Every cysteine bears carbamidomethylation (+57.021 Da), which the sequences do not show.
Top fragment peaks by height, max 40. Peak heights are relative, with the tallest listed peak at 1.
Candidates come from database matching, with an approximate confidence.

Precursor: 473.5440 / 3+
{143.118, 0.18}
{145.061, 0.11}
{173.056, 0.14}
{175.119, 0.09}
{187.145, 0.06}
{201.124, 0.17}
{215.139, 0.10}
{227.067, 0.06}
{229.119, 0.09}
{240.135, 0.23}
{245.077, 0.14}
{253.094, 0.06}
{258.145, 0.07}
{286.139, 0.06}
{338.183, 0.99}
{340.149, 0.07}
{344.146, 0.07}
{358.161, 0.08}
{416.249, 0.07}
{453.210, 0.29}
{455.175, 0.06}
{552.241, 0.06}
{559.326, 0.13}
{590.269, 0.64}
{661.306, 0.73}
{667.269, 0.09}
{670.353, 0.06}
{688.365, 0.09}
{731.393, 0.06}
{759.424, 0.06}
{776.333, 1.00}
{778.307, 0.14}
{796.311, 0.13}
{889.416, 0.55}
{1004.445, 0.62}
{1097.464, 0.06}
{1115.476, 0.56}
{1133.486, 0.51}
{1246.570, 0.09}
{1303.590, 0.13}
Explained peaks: y1 +R 175.119; y2 +Y 338.183; y3 +D 453.210; y4 +H 590.269; y5 +A 661.306; y6 +D 776.333; y7 +L 889.416; y8 +D 1004.445; y9 +E 1133.486; y10 +L 1246.570; y11 +G 1303.590; b2 +N[Deamidated]G 173.056; b3 +L 286.139; y9-H2O 1115.476; a2 145.061; a3 258.145; int(DL-CO) 201.124; int(ED-H2O) 227.067; int(DL) 229.119; int(ED) 245.077; int(HD) 253.094; int(LED-H2O) 340.149; int(DLD) 344.146; int(LED) 358.161
Putative peptide: N[Deamidated]GLEDLDAHDYR (confidence 90%)
Monoisotopic mass: 1417.6110 Da
Error: -0.6 ppm
Protein: Bleomycin hydrolase (LOC113502864, A0A7E5WI75)
Position in protein: 361-372
Organism: Trichoplusia ni
Observed mass: 1417.610 Da
Stretches of unproven order: none

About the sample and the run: Species in the dataset: Spodoptera frugiperda and Trichoplusia ni. The sample: strain: High Five; material: cells; extract: tryptic peptides, high pH reversed-phase prefractionated; method: MaxQuant Andromeda peak list, HCD FTMS. Cleaved with trypsin. Fragment m/z values are singly charged equivalents where a charge could be assigned, and as recorded otherwise.